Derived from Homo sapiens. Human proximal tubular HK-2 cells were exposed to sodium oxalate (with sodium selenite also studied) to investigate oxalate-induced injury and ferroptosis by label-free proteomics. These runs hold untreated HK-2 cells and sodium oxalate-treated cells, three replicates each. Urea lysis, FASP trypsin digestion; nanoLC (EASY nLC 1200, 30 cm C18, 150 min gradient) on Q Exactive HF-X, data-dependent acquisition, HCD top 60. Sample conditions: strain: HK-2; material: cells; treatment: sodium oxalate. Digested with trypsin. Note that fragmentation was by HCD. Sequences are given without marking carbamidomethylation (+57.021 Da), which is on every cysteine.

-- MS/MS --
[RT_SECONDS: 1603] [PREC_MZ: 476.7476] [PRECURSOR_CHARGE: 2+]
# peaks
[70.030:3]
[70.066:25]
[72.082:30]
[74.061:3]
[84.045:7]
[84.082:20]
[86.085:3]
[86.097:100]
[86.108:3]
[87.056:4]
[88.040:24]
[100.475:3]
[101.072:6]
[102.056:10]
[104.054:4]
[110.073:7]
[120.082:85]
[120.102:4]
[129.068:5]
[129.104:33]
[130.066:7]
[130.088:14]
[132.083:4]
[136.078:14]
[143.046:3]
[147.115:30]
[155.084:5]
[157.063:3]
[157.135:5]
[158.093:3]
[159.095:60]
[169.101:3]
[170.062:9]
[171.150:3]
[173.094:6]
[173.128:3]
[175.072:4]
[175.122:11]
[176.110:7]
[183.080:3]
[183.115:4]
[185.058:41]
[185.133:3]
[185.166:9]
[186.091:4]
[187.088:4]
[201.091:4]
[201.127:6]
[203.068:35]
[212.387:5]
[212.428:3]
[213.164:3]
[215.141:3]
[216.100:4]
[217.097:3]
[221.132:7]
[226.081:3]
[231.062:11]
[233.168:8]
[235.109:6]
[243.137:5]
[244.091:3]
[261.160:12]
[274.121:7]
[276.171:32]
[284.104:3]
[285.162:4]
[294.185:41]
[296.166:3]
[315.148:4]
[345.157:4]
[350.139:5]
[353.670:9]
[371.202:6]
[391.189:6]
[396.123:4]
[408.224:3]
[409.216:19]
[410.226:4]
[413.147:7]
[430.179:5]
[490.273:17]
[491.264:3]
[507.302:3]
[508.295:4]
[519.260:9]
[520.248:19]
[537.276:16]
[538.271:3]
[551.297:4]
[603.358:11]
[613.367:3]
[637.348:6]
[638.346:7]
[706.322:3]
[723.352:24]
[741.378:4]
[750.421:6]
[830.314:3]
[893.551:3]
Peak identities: [(72.08, "imm. V"), (74.06, "imm. T"), (86.10, "imm. L/I"), (88.04, "imm. D"), (120.08, "imm. F"), (158.09, "y1-NH3+"), (175.07, "a2+"), (175.12, "y1+"), (185.06, "b2-H2O+"), (203.07, "b2+"), (276.17, "y2+"), (350.14, "b3+"), (391.19, "y3+"), (490.27, "y4+"), (603.36, "y5+"), (750.42, "y6+")]
Top hit: SDFIVDTR
Posterior probability: 90%
Modifications: none
Monoisotopic mass: 951.4662 Da
Cleavages seen: 6 of 7
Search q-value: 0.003
Precursor neutral mass: 951.481 Da